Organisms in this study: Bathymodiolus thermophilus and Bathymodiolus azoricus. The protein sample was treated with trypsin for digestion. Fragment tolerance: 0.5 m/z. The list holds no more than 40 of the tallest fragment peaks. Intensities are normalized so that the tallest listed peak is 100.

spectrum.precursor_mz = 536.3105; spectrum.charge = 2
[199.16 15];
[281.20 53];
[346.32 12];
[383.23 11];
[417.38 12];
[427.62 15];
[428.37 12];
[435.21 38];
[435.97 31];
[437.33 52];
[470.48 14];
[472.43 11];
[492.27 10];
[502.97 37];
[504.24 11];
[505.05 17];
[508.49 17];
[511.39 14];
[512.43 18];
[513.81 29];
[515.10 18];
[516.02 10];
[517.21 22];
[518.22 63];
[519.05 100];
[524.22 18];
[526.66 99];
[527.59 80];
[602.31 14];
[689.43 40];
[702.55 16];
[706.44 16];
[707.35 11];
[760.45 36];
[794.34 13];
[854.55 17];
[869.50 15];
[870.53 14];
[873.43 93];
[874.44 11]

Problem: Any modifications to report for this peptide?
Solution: No reportable modification.

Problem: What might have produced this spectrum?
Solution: VVLASNAAQAK
How sure: very strong

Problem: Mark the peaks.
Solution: 199.16: b2, 346.32: y3, 383.23: b4, 417.38: y4, 437.33: y9^2, 470.48: b5, 602.31: y6, 689.43: y7, 760.45: y8, 854.55: b9, 873.43: y9, 874.44: y9 iso1

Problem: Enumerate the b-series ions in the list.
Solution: b2, b4, b5 and b9.